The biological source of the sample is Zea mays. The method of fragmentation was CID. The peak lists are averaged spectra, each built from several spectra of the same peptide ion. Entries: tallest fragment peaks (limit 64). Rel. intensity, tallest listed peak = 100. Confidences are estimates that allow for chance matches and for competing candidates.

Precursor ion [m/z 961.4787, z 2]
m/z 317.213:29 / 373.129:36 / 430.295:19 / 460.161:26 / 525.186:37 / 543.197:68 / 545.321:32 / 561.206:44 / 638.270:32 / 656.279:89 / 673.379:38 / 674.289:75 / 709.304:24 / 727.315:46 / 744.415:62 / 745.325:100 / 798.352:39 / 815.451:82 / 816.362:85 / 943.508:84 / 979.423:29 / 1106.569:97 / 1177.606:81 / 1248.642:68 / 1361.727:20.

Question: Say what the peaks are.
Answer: 317.213 is y3, 430.295 is y4, 545.321 is y5, 673.379 is y6, 744.415 is y7, 815.451 is y8, 943.508 is y9, 1106.569 is y10, 1177.606 is y11, 1248.642 is y12, 1361.727 is y13, 373.129 is b4, 460.161 is b5, 561.206 is b6, 674.289 is b7, 745.325 is b8, 816.362 is b9, 979.423 is b10, 543.197 is b6-H2O, 656.279 is b7-H2O, 727.315 is b8-H2O, 798.352 is b9-H2O

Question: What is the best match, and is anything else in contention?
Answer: DAADSTLAAYQAAQDIAVK (0.99)

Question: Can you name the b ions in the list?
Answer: b4, b5, b6, b7, b8, b9 and b10.

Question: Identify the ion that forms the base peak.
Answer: m/z: 745.325 | Ion: b8 | Description: the first 8 residues (DAADSTLA), charge 1+